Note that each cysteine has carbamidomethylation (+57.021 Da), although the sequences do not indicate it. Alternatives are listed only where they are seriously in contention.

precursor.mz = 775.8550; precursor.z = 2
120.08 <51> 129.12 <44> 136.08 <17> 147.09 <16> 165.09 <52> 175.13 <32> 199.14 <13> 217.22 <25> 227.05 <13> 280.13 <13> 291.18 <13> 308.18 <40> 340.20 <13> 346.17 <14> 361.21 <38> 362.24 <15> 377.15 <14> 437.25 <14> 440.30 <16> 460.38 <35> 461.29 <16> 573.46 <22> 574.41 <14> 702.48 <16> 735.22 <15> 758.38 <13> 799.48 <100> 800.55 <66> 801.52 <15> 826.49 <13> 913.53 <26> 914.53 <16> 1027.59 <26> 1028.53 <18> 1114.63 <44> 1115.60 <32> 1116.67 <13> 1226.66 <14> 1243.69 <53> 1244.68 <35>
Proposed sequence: FCESNNPEIVWR, confident, 99%
Modifications: only the fixed ones | Elemental formula: C68H99N19O21S | Precursor error: -1.9 ppm | Share of listed intensity explained: 63% | Cleavages seen: 10 of 11 | From protein: Regulator of microtubule dynamics protein 1 (A0A913XD98) | Observed mass: 1549.695 Da | Residues whose order the peaks leave open: F1-C2
Interpreted peaks:
120.08 <51>[unassigned] 129.12 <44>[unassigned] 136.08 <17>[unassigned] 147.09 <16>[unassigned] 165.09 <52>[unassigned] 175.13 <32>[y1] 199.14 <13>[unassigned] 217.22 <25>[unassigned] 227.05 <13>[unassigned] 280.13 <13>[a2] 291.18 <13>[b2-NH3] 308.18 <40>[b2] 340.20 <13>[unassigned] 346.17 <14>[unassigned] 361.21 <38>[y2] 362.24 <15>[unassigned] 377.15 <14>[unassigned] 437.25 <14>[b3] 440.30 <16>[unassigned] 460.38 <35>[y3] 461.29 <16>[unassigned] 573.46 <22>[y4] 574.41 <14>[unassigned] 702.48 <16>[y5] 735.22 <15>[b6-NH3] 758.38 <13>[unassigned] 799.48 <100>[y6] 800.55 <66>[y6 13C] 801.52 <15>[unassigned] 826.49 <13>[unassigned] 913.53 <26>[y7] 914.53 <16>[y7 13C] 1027.59 <26>[y8] 1028.53 <18>[y8 13C] 1114.63 <44>[y9] 1115.60 <32>[y9 13C] 1116.67 <13>[unassigned] 1226.66 <14>[y10-NH3] 1243.69 <53>[y10] 1244.68 <35>[y10 13C]

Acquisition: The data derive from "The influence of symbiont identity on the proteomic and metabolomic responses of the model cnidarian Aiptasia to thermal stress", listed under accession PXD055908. Sample source (organism): Exaiptasia diaphana. Experimental condition: material: host tissue fraction (symbionts removed). Protease for the digest: trypsin. The instrument in this experiment was Orbitrap Fusion Lumos; ions were fragmented by HCD. Fragment masses are of low resolution, good to about 0.5 m/z.